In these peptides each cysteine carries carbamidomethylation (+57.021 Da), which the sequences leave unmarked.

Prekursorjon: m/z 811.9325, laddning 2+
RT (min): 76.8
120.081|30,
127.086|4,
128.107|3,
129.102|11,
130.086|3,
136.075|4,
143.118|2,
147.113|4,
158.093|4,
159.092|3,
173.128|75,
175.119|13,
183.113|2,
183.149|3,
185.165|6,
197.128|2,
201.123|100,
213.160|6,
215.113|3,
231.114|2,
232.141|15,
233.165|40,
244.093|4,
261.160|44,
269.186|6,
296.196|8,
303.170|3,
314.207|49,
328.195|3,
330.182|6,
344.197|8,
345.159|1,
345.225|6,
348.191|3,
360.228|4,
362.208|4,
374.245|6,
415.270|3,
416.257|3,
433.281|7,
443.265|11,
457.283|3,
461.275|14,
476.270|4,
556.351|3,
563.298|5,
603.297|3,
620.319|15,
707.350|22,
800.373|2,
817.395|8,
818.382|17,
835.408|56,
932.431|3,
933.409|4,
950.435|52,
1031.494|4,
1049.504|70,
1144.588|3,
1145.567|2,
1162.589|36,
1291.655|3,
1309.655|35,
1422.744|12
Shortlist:
- TVIFIVDQSGSMLGR: 99%
Modifications: none
Formula: C71H119N19O22S
Monoisotopic mass: 1621.8498 Da
Error: +0.4 ppm
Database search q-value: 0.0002
Observed mass: 1621.850 Da
Residues the ladder does not order: T1-V2
What each peak is:
ion	m/z
y1	175.119
y2	232.141
y3	345.225
y4	476.270
y5	563.298
y6	620.319
y7	707.350
y8	835.408
y9	950.435
y10	1049.504
y11	1162.589
y12	1309.655
y13	1422.744
b2	201.123
b3	314.207
b4	461.275
y1-NH3	158.093
y2-NH3	215.113
y3-NH3	328.195
y6-NH3	603.297
y8-H2O	817.395
y8-NH3	818.382
y9-H2O	932.431
y9-NH3	933.409
y10-H2O	1031.494
y11-H2O	1144.588
y11-NH3	1145.567
y12-H2O	1291.655
b2-H2O	183.113
b3-H2O	296.196
b4-H2O	443.265
b5-H2O	556.351
a2	173.128
a4	433.281
VI-CO internal	185.165
VI internal	213.160
IF-CO internal	233.165
DQ internal	244.093
IF internal	261.160
VIF internal	360.228
IFI internal	374.245
F immonium	120.081

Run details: Protease used: trypsin. Acquired on Q Exactive.